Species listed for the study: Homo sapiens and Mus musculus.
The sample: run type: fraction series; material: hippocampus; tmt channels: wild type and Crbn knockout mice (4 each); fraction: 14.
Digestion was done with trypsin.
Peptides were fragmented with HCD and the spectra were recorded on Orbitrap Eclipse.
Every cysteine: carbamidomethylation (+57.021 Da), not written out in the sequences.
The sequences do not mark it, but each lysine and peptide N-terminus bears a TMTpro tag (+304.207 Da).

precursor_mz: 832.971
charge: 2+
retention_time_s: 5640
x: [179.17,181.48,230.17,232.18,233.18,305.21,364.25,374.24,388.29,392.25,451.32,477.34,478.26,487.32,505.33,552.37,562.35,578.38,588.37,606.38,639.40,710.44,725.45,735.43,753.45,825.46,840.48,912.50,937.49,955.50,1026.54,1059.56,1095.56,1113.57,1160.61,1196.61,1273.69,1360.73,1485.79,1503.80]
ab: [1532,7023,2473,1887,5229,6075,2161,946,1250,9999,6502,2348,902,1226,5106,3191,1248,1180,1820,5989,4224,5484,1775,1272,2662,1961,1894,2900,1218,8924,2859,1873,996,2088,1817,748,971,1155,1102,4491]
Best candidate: SLTFSDASTK [secure]
Calculated monoisotopic mass: 1663.9278 Da; Matched intensity: 75%; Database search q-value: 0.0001; From protein: Metabotropic glutamate receptor 1 (Grm1, P97772); Species: Mus musculus; Residues whose order the peaks leave open: none
Fragment ions: 451.32 = y1; 552.37 = y2; 639.40 = y3; 710.44 = y4; 825.46 = y5; 912.50 = y6; 1059.56 = y7; 1160.61 = y8; 1273.69 = y9; 392.25 = b1; 505.33 = b2; 606.38 = b3; 753.45 = b4; 840.48 = b5; 955.50 = b6; 1026.54 = b7; 1113.57 = b8; 487.32 = b2-H2O; 588.37 = b3-H2O; 735.43 = b4-H2O; 937.49 = b6-H2O; 1095.56 = b8-H2O; 1196.61 = b9-H2O; 364.25 = a1; 477.34 = a2; 578.38 = a3; 725.45 = a4; 305.21 = intact tag